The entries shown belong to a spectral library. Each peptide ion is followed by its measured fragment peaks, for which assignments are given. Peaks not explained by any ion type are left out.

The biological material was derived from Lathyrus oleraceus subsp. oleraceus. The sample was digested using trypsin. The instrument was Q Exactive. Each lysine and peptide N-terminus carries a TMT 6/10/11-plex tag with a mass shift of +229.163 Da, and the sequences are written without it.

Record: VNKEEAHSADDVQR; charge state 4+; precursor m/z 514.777
```
110.072 <999> imm. H
158.092 <39> y1-17
159.077 <55> internal SA
175.119 <250> y1
181.108 <32> internal AH-28
209.103 <63> internal AH
228.134 <31> internal VQ
230.170 <245> tag ion
286.151 <111> y2-17
301.244 <56> a1
302.098 <43> internal ADD
303.178 <36> y2
329.238 <84> b1
389.130 <53> internal SADD
402.246 <338> y3
443.282 <43> b2
472.310 <27> internal NK
517.273 <247> y4
632.299 <172> y5
633.869 <27> b7^2
703.337 <184> y6
772.362 <37> y7-18
772.544 <85> a3
790.369 <350> y7
800.539 <213> b3
901.587 <214> a4
909.422 <46> y8-18
929.582 <508> b4
1101.667 <465> a6
1129.662 <773> b6
1335.741 <80> b8-18
1353.760 <63> b8
1521.815 <51> b10-18
1539.826 <47> b10
1654.848 <43> b11
```
Certainty: very strong, 99%